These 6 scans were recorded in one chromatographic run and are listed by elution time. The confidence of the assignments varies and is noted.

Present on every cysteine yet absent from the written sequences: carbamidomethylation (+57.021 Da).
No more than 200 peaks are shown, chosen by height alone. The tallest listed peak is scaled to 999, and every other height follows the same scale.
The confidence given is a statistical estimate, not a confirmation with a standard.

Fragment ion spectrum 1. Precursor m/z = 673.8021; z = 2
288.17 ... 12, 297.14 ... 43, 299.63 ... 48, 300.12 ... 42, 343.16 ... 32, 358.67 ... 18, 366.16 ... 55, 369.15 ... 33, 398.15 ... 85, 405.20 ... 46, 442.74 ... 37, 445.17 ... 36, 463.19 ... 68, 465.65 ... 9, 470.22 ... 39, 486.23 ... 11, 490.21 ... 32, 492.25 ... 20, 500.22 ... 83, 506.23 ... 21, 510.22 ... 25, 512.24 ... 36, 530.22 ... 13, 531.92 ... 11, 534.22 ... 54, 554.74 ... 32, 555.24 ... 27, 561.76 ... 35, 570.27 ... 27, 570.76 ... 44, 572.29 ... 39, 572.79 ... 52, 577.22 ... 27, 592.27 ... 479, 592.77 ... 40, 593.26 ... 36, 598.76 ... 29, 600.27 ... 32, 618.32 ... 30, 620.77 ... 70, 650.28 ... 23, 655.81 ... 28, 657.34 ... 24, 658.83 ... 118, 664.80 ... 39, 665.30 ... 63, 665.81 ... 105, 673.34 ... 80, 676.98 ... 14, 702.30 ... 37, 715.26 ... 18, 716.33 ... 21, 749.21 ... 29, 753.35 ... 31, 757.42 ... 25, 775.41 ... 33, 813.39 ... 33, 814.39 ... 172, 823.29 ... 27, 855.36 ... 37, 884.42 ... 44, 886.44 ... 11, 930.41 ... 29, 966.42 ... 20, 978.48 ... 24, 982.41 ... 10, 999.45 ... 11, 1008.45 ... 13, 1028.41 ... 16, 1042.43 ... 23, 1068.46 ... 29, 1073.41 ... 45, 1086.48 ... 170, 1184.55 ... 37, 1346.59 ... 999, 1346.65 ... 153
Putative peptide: YPSDAPSHSETR (0.99)
Mass error: -0.2 ppm
Labelled peaks: 405.20 (y3), 716.33 (y6), 358.67 (y6++), 813.39 (y7), 884.42 (y8), 999.45 (y9), 500.22 (y9++), 1086.48 (y10), 592.27 (y11++), 463.19 (b4), 534.22 (b5), 855.36 (b8), 982.41 (y9-NH3), 1068.46 (y10-H2O), 445.17 (b4-H2O), 664.80 (precursor-H2O++), 665.30 (precursor-NH3++), 1346.59 (precursor), 300.12 (internal PSD), 555.24 (internal PSDAPS), 592.77 (y11++ isotope), 593.26 (y11++ 2nd isotope)

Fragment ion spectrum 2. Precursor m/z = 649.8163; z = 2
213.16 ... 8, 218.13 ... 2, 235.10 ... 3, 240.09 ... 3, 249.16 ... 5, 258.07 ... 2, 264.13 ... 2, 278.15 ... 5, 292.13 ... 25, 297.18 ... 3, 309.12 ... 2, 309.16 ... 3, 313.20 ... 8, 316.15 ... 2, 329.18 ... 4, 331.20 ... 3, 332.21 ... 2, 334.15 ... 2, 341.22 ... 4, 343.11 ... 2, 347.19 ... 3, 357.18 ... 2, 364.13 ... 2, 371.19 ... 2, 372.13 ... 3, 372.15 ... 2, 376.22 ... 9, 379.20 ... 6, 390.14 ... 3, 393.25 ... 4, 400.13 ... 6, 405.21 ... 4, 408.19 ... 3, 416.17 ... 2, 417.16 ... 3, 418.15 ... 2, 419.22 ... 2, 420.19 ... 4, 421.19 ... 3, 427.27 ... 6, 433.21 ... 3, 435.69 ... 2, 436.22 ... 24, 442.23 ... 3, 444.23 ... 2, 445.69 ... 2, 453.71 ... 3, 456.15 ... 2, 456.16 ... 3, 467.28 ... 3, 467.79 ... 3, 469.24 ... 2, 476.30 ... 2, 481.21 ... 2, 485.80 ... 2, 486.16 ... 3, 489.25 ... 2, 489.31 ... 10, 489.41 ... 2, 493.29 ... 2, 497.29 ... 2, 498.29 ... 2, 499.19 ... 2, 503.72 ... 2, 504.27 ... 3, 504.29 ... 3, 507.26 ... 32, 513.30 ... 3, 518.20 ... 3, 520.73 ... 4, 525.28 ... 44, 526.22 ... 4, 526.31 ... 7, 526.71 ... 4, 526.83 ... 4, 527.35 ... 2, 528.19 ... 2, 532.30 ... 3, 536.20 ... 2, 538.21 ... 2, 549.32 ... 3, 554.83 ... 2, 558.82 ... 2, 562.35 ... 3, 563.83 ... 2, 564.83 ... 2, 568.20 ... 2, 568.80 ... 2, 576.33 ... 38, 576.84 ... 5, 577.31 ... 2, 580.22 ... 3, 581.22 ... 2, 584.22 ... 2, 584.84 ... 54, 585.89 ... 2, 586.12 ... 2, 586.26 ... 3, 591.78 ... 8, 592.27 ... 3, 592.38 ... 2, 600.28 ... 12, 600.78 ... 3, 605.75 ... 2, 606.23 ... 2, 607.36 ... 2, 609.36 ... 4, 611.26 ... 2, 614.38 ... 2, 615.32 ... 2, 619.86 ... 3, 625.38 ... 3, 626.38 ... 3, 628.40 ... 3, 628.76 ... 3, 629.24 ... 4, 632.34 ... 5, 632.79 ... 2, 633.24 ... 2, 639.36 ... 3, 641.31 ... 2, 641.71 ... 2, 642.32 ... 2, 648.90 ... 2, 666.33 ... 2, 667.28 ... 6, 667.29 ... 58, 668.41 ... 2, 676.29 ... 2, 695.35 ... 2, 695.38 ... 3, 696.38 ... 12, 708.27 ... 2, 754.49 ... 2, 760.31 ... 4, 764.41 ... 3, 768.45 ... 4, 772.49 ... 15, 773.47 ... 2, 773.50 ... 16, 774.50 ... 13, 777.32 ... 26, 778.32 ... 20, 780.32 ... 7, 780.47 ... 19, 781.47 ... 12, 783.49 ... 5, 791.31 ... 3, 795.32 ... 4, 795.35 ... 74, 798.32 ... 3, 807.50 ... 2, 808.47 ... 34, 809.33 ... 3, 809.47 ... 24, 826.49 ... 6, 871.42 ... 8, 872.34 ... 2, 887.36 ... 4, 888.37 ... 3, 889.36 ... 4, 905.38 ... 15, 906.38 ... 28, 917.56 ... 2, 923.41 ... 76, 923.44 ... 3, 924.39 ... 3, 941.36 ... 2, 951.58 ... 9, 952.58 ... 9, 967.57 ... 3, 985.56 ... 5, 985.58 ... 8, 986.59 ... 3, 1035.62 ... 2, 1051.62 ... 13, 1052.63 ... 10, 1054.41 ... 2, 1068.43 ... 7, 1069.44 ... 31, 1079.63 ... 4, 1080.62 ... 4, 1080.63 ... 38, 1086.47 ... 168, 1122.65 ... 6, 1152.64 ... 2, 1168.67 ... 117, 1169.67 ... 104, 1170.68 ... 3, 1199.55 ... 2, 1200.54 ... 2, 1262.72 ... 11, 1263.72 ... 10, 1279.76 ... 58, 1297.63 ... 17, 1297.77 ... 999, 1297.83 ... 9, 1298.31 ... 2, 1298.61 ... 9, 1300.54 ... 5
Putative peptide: VLYQQCAGTMK (0.99)
Mass error: +1.7 ppm
Labelled peaks: 278.15 (y2), 379.20 (y3), 436.22 (y4), 507.26 (y5), 667.29 (y6), 795.35 (y7), 923.41 (y8), 1086.47 (y9), 1199.55 (y10), 600.28 (y10++), 213.16 (b2), 376.22 (b3), 632.34 (b5), 489.25 (y5-H2O), 906.38 (y8-NH3), 1069.44 (y9-NH3), 615.32 (b5-NH3), 390.14 (internal CAGT), 405.21 (internal LYQ), 420.19 (internal YQQ), 580.22 (internal YQQC), 581.22 (internal YQQC isotope), 600.78 (y10++ isotope), 1200.54 (y10 isotope)

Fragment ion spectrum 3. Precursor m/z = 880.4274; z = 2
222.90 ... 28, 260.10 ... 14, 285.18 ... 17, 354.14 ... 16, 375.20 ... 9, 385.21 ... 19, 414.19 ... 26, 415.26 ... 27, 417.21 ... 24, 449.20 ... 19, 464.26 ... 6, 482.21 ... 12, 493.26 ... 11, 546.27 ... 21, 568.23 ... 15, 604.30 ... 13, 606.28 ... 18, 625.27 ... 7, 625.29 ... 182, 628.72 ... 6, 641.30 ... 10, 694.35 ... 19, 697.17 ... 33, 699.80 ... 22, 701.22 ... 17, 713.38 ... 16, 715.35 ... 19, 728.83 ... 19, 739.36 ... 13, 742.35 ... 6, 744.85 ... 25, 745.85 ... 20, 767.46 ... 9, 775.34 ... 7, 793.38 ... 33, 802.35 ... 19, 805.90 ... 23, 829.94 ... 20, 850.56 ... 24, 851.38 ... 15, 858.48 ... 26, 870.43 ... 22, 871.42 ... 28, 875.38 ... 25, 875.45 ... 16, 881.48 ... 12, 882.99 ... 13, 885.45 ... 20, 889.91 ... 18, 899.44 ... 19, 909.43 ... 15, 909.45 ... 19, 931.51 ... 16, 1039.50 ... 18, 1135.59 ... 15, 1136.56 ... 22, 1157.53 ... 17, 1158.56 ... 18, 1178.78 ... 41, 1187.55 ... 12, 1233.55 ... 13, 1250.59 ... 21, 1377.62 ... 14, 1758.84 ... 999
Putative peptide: GTITHDPEAVVAAYCR (0.55); else GTLTHDPEAVVAAYCR (0.35)
Labelled peaks for the first candidate: 739.36 (y6), 909.45 (y8), 1250.59 (y11), 744.85 (y13++), 625.29 (b6), 851.38 (b8), 793.38 (b15++), 1233.55 (y11-NH3), 871.42 (precursor-H2O++)

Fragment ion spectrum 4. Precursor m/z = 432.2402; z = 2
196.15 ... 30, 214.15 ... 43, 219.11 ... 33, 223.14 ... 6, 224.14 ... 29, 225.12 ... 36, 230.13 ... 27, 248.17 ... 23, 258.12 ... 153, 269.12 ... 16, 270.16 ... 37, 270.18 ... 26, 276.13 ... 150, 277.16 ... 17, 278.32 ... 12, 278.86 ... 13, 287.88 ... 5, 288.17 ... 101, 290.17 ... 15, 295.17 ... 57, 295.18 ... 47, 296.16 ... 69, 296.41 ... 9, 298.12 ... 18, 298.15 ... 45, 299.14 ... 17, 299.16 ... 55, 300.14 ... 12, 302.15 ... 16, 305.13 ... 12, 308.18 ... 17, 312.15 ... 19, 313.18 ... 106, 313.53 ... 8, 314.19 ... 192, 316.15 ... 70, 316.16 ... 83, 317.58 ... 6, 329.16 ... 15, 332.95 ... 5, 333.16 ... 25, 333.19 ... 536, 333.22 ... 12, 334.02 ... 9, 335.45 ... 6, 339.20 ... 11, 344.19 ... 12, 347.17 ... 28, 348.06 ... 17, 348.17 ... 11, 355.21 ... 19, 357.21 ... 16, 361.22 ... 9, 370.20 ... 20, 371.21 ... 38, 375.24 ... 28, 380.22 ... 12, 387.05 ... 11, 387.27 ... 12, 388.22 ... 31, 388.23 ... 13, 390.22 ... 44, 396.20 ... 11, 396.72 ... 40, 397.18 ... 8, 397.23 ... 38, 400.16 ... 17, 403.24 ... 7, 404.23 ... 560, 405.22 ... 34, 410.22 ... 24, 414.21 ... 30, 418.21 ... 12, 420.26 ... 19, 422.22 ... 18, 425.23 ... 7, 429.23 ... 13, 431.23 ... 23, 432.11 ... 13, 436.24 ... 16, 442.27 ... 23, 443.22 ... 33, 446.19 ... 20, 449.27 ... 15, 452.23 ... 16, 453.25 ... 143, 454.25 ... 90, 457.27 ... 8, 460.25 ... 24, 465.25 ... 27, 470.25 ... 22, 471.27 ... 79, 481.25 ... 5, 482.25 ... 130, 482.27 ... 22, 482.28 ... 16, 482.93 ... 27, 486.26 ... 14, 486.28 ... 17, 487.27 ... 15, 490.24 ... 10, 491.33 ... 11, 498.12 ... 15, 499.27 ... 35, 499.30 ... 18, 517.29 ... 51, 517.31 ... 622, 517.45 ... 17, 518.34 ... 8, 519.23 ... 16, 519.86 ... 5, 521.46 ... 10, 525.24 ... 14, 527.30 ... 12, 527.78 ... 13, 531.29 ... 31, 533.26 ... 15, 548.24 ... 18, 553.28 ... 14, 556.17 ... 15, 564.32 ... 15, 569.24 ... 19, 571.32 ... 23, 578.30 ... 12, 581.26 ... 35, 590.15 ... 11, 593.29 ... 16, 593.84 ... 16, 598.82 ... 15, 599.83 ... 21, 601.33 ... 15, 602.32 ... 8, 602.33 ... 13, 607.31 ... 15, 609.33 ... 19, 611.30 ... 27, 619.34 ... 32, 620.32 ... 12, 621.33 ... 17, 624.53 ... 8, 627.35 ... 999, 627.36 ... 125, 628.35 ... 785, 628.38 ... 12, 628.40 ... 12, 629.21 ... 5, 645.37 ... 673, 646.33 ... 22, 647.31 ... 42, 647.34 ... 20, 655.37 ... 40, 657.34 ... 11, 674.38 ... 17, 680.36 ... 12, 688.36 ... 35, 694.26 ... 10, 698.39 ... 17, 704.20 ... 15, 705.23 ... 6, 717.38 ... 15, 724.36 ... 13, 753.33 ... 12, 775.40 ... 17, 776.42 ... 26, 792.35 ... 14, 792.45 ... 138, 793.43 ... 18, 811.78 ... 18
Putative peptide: AFQIAWK (0.99)
Mass error: -4.9 ppm
Labelled peaks: 333.19 (y2), 404.23 (y3), 517.31 (y4), 645.37 (y5), 792.45 (y6), 396.72 (y6++), 219.11 (b2), 347.17 (b3), 460.25 (b4), 531.29 (b5), 717.38 (b6), 499.30 (y4-H2O), 775.40 (y6-NH3), 329.16 (b3-H2O), 443.22 (b4-NH3), 313.18 (internal QIA), 371.21 (internal IAW), 348.17 (b3 isotope)

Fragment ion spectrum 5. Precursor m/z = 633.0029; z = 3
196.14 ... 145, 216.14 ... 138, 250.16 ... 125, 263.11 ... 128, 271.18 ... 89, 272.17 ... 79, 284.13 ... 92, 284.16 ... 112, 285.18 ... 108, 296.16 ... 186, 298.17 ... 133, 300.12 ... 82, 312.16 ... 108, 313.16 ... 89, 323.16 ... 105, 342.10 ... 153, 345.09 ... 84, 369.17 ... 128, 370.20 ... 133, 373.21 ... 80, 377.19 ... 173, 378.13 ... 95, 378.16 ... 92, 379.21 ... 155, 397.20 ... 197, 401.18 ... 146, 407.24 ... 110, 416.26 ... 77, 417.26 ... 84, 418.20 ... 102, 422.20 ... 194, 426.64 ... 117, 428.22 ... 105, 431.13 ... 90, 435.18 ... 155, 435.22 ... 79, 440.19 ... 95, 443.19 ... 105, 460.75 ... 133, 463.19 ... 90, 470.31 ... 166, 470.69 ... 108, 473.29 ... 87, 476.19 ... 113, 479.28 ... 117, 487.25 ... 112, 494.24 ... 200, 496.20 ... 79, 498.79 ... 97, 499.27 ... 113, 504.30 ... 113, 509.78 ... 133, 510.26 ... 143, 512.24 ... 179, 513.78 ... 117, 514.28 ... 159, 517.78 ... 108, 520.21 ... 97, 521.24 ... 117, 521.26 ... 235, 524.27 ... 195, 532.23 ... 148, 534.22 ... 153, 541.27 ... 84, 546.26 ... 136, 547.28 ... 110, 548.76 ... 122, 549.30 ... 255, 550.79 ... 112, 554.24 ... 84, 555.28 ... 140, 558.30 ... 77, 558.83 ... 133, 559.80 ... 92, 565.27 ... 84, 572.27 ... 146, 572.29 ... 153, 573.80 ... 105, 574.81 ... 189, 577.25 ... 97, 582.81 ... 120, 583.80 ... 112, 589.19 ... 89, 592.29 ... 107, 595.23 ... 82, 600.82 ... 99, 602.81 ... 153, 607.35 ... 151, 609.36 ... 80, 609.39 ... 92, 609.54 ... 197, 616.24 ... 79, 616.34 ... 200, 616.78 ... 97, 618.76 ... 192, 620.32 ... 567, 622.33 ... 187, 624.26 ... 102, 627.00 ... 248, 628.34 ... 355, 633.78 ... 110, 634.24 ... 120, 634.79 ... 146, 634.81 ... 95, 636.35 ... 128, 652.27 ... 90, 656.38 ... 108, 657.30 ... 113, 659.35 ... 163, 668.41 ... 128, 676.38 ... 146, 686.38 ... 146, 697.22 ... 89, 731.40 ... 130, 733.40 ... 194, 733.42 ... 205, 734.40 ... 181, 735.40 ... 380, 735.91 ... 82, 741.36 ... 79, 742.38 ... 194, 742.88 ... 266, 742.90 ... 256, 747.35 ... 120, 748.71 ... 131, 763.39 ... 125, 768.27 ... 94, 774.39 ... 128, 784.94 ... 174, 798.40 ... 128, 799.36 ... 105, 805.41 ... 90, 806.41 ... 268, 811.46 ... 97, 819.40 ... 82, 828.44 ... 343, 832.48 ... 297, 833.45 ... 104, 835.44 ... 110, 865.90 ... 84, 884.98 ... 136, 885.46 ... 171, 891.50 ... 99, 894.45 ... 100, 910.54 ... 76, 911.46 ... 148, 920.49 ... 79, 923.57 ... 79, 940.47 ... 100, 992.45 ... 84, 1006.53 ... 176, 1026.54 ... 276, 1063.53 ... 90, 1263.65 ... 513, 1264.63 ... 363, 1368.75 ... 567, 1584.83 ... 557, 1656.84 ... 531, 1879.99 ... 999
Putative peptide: QLATDLGTAGHVIVSGMAR (0.99)
Mass error: -1.0 ppm
Labelled peaks: 521.26 (y5), 620.32 (y6), 733.40 (y7), 832.48 (y8), 1026.54 (y10), 513.78 (y10++), 549.30 (y11++), 628.34 (y13++), 1368.75 (y14), 742.38 (y15++), 1584.83 (y16), 828.44 (y17++), 884.98 (y18++), 582.81 (b12++), 296.16 (b3-NH3), 512.24 (b5-NH3), 911.46 (b10-NH3), 524.27 (b11-H2O++), 573.80 (b12-H2O++), 627.00 (precursor-H2O+++), 734.40 (y7 isotope), 742.88 (y15++ isotope)

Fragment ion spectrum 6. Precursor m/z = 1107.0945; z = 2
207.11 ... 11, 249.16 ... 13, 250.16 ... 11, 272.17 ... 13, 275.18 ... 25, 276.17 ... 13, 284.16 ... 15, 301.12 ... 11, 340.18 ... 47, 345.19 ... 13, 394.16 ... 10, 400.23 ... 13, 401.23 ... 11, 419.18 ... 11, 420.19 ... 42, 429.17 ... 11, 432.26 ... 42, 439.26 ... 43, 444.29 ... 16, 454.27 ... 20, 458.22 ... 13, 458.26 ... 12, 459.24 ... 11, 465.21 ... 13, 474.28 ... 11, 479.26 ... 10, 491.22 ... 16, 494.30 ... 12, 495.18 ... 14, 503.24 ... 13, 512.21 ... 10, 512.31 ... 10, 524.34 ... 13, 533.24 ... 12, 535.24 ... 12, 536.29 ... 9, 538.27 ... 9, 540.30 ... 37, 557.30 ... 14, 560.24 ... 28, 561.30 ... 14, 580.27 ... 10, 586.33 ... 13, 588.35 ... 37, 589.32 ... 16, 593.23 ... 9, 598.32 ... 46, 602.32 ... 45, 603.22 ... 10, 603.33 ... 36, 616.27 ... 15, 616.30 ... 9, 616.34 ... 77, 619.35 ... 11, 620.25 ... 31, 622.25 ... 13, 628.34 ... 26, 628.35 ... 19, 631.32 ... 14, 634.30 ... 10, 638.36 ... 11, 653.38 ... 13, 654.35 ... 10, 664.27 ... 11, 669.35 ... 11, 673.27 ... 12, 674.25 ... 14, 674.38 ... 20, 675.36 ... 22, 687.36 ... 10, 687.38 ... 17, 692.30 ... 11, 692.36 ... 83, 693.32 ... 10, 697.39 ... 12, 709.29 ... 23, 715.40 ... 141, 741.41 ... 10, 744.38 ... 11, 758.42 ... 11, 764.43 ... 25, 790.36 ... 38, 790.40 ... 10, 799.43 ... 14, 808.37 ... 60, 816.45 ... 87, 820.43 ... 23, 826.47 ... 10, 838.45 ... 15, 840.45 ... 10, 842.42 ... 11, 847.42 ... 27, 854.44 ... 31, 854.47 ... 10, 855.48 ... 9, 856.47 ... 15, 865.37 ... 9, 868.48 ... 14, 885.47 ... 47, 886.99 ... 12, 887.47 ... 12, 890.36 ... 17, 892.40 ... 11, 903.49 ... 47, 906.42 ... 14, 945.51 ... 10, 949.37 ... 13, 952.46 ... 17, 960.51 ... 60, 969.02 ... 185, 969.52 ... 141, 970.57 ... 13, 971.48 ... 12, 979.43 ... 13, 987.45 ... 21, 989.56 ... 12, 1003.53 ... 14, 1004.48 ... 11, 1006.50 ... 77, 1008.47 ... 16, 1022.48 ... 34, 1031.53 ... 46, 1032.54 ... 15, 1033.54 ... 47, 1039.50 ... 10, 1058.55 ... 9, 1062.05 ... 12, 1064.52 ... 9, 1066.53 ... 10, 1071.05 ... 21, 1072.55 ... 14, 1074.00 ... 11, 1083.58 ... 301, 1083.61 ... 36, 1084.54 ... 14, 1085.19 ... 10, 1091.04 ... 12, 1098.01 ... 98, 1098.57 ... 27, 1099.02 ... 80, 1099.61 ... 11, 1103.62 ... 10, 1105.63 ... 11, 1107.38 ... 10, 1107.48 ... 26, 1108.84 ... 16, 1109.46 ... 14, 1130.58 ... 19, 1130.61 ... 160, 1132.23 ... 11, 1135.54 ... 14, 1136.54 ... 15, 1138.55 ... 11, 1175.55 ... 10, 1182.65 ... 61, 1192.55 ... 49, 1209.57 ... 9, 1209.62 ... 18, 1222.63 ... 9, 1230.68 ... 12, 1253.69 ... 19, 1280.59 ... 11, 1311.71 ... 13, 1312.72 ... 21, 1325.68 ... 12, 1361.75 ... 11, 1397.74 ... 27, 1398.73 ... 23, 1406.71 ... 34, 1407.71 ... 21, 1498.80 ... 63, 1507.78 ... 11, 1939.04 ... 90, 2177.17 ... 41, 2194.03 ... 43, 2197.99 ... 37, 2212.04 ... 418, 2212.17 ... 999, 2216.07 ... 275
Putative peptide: YLPELVTSGAVPVEAVDQAVR (0.99)
Mass error: +0.2 ppm
Labelled peaks: 687.38 (y6), 758.42 (y7), 887.47 (y8), 1083.58 (y10), 1182.65 (y11), 1253.69 (y12), 1397.74 (y14), 1498.80 (y15), 799.43 (y16++), 969.02 (y19++), 503.24 (b4), 616.34 (b5), 715.40 (b6), 816.45 (b7), 903.49 (b8), 960.51 (b9), 1031.53 (b10), 1130.61 (b11), 1066.53 (y10-NH3), 598.32 (b5-H2O), 697.39 (b6-H2O), 885.47 (b8-H2O), 249.16 (a2), 1098.57 (precursor-NH3++), 439.26 (internal PELV), 540.30 (internal PELVT), 969.52 (y19++ isotope), 1032.54 (b10 isotope), 1398.73 (y14 isotope)
Likely co-fragmented peptide: NSFAASMVTLGEADGMVTGVTR [z=2] - 276.17 (y2), 420.19 (b4), 432.26 (y4), 491.22 (b5), 808.37 (b8), 820.43 (y8), 1006.50 (y10), 1135.54 (y11)

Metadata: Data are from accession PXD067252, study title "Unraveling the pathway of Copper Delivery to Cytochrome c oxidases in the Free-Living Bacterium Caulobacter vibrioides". The sample originates from Caulobacter vibrioides NA1000. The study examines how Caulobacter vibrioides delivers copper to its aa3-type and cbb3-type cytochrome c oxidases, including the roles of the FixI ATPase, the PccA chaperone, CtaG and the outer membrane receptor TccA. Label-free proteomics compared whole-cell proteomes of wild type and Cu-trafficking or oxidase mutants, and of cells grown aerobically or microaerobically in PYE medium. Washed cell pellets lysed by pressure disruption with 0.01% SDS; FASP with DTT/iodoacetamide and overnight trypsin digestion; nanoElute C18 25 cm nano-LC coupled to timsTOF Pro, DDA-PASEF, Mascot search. Experimental condition: strain: NA1000; material: whole cells. Proteins were cut into peptides with trypsin. Note that the instrument was timsTOF Pro.